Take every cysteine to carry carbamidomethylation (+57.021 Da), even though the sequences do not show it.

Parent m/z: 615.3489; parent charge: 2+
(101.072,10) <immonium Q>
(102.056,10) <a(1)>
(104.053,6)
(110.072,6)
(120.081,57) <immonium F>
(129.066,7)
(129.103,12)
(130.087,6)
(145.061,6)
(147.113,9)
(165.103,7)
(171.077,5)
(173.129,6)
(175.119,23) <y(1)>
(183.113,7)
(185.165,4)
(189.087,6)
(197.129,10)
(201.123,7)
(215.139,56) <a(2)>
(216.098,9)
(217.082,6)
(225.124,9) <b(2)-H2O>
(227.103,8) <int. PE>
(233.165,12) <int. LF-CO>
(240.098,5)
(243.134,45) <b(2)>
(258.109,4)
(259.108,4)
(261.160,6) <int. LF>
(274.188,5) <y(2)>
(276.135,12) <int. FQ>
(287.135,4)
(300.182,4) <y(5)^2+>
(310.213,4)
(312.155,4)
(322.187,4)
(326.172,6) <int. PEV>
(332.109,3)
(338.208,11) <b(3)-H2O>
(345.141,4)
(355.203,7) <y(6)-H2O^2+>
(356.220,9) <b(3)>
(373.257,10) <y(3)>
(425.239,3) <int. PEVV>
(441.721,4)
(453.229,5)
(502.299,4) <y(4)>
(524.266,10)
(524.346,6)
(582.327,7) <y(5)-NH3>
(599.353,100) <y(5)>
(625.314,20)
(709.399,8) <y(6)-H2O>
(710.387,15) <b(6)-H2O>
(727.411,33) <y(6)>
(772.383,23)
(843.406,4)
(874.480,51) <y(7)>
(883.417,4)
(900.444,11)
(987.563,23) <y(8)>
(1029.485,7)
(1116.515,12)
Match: ELLFQPEVVR (prob. 0.99)
Calculated mass: 1228.6816 Da | Precursor error: +1.4 ppm | Matched intensity: 67% | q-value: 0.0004 | Peptide ends: one end was not made by the enzyme | Order not fixed by the main ion series: E1-L2

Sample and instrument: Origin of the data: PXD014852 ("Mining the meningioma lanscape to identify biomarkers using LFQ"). Taxon: Homo sapiens. Experimental condition: material: brain tumor tissue; clinical group: meningioma. The proteins had been digested by trypsin. The spectra come from Q Exactive, and fragmentation was by HCD.